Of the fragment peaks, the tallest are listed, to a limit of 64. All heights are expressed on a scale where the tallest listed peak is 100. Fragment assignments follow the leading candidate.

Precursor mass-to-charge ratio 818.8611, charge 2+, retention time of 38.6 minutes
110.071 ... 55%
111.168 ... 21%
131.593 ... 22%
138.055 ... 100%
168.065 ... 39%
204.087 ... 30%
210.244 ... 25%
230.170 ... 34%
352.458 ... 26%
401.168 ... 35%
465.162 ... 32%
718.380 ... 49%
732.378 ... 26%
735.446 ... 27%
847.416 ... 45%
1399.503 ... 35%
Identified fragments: 465.162 [y4] | 718.380 [b4] | 847.416 [b5 +E] | 401.168 [y4-CH4SO] | 110.071 [H immonium] | 230.170 [whole tag]
Top candidate: [TMT6plex]-QTMQEHSTPSM[Oxidation]D (prob. 90%)
PTMs: a TMT 6/10/11-plex tag on the N-terminus and oxidation on M11
Precursor mass error: +0.3 ppm
Bonds covered: 3 of 11
From protein: Complement C1s subcomponent (C1S, A0A8I3PUL5)
Location: 685-696
Protein's organism: Canis lupus
Stretches of unproven order: Q1-Q4, H6-T8, P9-D12

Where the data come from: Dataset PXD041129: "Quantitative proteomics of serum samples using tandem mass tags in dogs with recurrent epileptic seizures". Biological source: Canis lupus. Sample details: material: serum. Proteolytic enzyme: trypsin. Mass spectrometer: Q Exactive.